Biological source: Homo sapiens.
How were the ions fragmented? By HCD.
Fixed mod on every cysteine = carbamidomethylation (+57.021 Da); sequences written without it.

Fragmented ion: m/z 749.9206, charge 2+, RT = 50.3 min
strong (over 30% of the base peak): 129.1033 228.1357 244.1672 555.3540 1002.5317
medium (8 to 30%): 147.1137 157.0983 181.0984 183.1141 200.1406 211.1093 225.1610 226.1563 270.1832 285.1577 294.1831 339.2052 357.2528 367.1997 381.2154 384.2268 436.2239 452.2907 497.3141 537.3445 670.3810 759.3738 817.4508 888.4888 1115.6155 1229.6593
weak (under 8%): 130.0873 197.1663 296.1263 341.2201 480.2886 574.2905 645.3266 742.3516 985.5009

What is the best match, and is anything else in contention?
- GVINLNAFDPTLPK (high, 99%)

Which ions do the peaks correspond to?
a2 (129.1033) | y1-NH3 (130.0873) | y1 (147.1137) | b2 (157.0983) | int. IN-CO (200.1406) | y2-H2O (226.1563) | int. IN (228.1357) | y2 (244.1672) | b3 (270.1832) | int. INL (341.2201) | y3 (357.2528) | b4-NH3 (367.1997) | b4 (384.2268) | b5-NH3 (480.2886) | b5 (497.3141) | y5-H2O (537.3445) | y5 (555.3540) | y6 (670.3810) | y7 (817.4508) | y8 (888.4888) | y9-NH3 (985.5009) | y9 (1002.5317) | y10 (1115.6155) | y11 (1229.6593)

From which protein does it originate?
Oxaloacetate tautomerase FAHD2B, mitochondrial (FAHD2B, Q6P2I3), residues 51 to 64; the same sequence is also encoded elsewhere (other genes: 1).

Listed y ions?
y1, y2, y3, y5, y6, y7, y8, y9, y10 and y11.